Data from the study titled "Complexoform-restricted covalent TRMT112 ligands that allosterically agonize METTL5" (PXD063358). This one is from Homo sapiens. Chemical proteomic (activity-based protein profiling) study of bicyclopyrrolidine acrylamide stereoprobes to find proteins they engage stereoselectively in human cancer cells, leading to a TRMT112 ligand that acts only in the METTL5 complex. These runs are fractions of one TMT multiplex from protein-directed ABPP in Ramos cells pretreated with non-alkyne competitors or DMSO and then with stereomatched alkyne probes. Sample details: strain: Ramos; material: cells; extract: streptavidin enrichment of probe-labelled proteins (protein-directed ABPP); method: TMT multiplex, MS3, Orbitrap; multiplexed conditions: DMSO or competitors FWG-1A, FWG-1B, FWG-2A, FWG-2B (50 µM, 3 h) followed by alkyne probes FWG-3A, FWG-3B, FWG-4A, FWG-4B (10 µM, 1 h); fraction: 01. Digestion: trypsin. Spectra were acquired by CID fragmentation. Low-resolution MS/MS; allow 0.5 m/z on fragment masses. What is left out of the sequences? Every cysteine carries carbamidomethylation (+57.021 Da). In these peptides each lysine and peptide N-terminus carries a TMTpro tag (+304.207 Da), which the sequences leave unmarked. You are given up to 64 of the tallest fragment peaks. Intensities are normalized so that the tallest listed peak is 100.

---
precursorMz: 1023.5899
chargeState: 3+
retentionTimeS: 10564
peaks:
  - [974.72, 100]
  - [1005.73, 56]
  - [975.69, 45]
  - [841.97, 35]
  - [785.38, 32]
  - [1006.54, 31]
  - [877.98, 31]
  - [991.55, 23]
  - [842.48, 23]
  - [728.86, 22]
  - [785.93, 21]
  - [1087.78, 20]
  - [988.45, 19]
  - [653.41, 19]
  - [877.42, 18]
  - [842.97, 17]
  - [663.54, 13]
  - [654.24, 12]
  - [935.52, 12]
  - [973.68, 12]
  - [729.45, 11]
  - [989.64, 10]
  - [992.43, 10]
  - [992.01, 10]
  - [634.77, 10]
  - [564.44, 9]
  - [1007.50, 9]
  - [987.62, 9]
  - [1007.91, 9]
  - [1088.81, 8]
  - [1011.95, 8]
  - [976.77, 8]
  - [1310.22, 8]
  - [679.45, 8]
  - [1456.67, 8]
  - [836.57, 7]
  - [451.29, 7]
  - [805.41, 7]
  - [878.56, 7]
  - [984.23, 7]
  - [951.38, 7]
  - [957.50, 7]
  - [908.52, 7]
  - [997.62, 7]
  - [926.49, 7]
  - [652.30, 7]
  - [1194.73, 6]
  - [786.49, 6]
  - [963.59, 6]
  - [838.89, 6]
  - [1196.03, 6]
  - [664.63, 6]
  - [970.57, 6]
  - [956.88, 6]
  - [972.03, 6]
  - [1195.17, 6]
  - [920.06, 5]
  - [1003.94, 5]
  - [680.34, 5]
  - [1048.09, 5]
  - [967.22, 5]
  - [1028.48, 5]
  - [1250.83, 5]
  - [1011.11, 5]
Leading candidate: FDCNSVSTAAVLLADILPTLVIK
ID confidence: 90%
Modified residues: only the fixed ones
Matched intensity: 41%
Backbone bonds with an ion: 9 of 22
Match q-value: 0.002
Protein match: Battenin (CLN3, Q13286)
Order not fixed by the main ion series: F1-V11, D15-I16, P18-L20
What each peak is: y1+ 451.29; y2+ 564.44; y3+ 663.54; y3+ 13C 664.63; b11++ 728.86; b12++ 785.38; b13++ 841.97; b14++ 877.42; y6+ 974.72; y6+ 13C 975.69; b16++ 991.55; b17++ 1048.09; y7+ 1087.78; y7+ 13C 1088.81; b20-H2O++ 1194.73; b11+ 1456.67